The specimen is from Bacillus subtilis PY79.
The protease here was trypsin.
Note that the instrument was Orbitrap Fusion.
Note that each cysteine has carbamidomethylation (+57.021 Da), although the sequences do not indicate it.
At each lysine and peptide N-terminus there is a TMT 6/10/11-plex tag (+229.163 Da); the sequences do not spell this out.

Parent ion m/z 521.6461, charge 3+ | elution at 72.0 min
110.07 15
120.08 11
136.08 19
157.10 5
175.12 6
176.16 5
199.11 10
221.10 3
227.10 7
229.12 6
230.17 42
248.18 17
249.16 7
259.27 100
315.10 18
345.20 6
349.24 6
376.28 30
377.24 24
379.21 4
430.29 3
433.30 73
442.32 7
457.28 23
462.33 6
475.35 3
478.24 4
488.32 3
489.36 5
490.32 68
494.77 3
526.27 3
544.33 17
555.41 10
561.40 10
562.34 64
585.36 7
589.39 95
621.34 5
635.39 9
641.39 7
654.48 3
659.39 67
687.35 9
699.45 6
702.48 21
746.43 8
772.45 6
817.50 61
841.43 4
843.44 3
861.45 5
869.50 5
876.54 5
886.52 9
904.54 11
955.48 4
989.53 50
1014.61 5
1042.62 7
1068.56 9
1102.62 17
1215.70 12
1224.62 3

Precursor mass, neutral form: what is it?
With 1.00728 as the proton mass, (m/z − 1.00728) × 3 = 1561.916 Da.

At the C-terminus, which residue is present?
Lysine, written K.

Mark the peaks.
[(589.39, "b(3)"), (433.30, "y(2)"), (490.32, "b(2)"), (659.39, "y(4)"), (562.34, "y(3)"), (817.50, "b(5)"), (230.17, "intact tag"), (376.28, "y(1)"), (377.24, "b(1)"), (702.48, "b(4)"), (544.33, "y(3)-H2O"), (120.08, "imm F"), (904.54, "b(6)"), (199.11, "PE-CO internal"), (561.40, "a(3)"), (886.52, "b(6)-H2O"), (746.43, "y(5)"), (641.39, "y(4)-H2O"), (227.10, "PE internal"), (462.33, "a(2)"), (349.24, "a(1)"), (229.12, "ID internal"), (861.45, "y(6)"), (876.54, "a(6)"), (843.44, "y(6)-H2O")]

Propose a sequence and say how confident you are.
FLVIDSPEGK (confidence 0.99)

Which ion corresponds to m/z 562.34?
Assignment for m/z 562.34: y(3), i.e. the last 3 residues (EGK), charge 1+.

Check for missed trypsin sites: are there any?
No.

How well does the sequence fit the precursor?
With a calculated m/z of 521.6447, the error comes to +2.8 ppm.

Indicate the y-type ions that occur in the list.
y1, y2, y3, y4, y5 and y6.